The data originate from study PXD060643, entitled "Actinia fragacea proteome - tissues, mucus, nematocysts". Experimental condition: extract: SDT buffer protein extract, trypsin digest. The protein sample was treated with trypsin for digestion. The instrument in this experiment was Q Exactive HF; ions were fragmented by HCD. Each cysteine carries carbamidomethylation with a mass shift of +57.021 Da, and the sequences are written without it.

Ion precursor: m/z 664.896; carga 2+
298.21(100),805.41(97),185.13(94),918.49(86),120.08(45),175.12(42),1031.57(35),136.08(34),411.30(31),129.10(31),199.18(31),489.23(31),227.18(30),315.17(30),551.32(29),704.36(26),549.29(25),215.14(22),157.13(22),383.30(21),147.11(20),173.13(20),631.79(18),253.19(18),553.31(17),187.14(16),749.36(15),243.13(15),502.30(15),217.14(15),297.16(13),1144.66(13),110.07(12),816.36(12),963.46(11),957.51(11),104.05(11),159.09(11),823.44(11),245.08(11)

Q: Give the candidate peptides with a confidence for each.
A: IALLITSDNQIK
Posterior probability: 99%

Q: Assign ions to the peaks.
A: b3 298.21, y7 805.41, b2 185.13, y8 918.49, y9 1031.57, b4 411.30, y1-H2O 129.10, internal-LL-CO 199.18, internal-LL 227.18, y6 704.36, internal-IT 215.14, a2 157.13, a4 383.30, y1 147.11, internal-IT-CO 187.14, y4 502.30, y10 1144.66

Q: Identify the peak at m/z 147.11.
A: mz=147.11; ion=y1; description=the last residue (K), charge 1+